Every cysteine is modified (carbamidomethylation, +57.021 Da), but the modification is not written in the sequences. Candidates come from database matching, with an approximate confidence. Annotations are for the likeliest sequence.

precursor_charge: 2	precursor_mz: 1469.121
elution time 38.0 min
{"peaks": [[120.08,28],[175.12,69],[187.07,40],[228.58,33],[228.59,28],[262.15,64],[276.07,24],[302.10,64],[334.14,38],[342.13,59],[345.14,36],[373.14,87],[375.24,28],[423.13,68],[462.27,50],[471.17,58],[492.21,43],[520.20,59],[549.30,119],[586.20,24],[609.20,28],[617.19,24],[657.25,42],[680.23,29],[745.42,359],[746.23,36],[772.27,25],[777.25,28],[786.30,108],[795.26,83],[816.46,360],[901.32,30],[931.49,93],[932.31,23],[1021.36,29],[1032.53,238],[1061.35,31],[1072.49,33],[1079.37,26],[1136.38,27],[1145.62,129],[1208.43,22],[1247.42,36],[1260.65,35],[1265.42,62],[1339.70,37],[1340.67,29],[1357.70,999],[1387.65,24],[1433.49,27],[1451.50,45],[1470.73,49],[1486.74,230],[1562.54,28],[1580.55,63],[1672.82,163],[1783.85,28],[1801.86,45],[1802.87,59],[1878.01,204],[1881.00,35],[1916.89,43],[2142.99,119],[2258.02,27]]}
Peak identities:
175.12,y1 +R
262.15,y2 +S
375.24,y3 +L
462.27,y4 +S
549.30,y5 +S
745.42,y7 +PV
816.46,y8 +A
931.49,y9 +D
1032.53,y10 +T
1145.62,y11 +I
1260.65,y12 +D
1357.70,y13 +P
1486.74,y14 +E
1672.82,y15 +W
1801.86,y16 +E
1916.89,y17 +D
2142.99,y19 +PE
2258.02,y20 +D
187.07,b2 +GE
302.10,b3 +D
373.14,b4 +A
520.20,b5 +F
680.23,b6 +C
795.26,b7 +D
1021.36,b9 +PE
1136.38,b10 +D
1265.42,b11 +E
1451.50,b12 +W
1580.55,b13 +E
1339.70,y13-H2O
1340.67,y13-NH3
1783.85,y16-H2O
777.25,b7-H2O
1247.42,b11-H2O
1433.49,b12-H2O
1562.54,b13-H2O
345.14,a4
492.21,a5
276.07,internal CD
334.14,internal DAF
342.13,internal DPE
423.13,internal FCD
471.17,internal PEDE
657.25,internal PEDEW
786.30,internal PEDEWE
120.08,Imm-F
1802.87,y16 isotope
Top candidate: GEDAFCDPEDEWEPDITDAPVSSLSR 99%
Modifications: only the fixed ones
Molecular formula: C124H181N31O50S
Matched intensity: 87%
Bond coverage: 22 of 25
Taxon: Homo sapiens
Measured neutral mass: 2936.227 Da

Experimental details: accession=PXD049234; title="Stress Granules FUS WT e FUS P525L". The sample was sourced from Homo sapiens. The sample: material: stress granule immunoprecipitate; genotype: FUS wild type; treatment: anti-GFP pull-down (GFP-G3BP1); stress: sodium arsenite 0.5 mM. enzyme=trypsin. MS2 spectra: HCD, acquired on Orbitrap Exploris 480.